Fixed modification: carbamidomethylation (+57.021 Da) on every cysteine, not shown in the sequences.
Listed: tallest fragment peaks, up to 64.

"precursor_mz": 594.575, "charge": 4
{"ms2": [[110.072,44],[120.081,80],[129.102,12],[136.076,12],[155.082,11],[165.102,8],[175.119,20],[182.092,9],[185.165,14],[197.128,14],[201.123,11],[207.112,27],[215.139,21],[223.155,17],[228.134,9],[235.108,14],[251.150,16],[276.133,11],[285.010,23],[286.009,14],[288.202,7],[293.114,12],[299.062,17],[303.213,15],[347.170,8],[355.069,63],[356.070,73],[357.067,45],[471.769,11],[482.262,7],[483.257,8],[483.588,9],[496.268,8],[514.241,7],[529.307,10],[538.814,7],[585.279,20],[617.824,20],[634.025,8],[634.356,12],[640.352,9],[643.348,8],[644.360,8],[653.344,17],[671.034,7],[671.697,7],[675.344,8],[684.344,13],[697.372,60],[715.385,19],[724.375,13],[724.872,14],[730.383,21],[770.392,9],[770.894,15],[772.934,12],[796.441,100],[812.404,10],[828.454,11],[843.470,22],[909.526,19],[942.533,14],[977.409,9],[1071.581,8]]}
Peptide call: QAFQGAVQKELQHIVGSQHIR as its M+1 isotope (strong)
Modified residues: none
Molecular formula: C104H168N34O30
Monoisotopic mass: 2373.2666 Da
Explained intensity: 41%
Backbone bonds with an ion: 10 of 20
Species: Homo sapiens
Measured neutral mass: 2374.271 Da (M+1 peak)
Order taken from the database: Q1-F3, G5-Q8, K9-E10, L11-H13, S17-H19
Fragment matches: 110.07: immonium H; 120.08: immonium F; 175.12: y1; 182.09: b2-H2O; 228.13: internal GAV; 288.20: y2; 347.17: b3; 514.24: b5-H2O; 585.28: b6-H2O; 634.03: y17 3+; 634.36: y17 3+ 13C; 640.35: y5; 644.36: y11 2+; 684.34: b7-H2O; 697.37: y6; 724.38: b13-H2O 2+; 724.87: b13-NH3 2+; 772.93: y13 2+; 796.44: y7; 812.40: b8-H2O; 828.45: y14-NH3 2+; 909.53: y8

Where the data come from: Material from Homo sapiens was analysed. Digestion protease: trypsin. For these spectra the fragmentation method was HCD.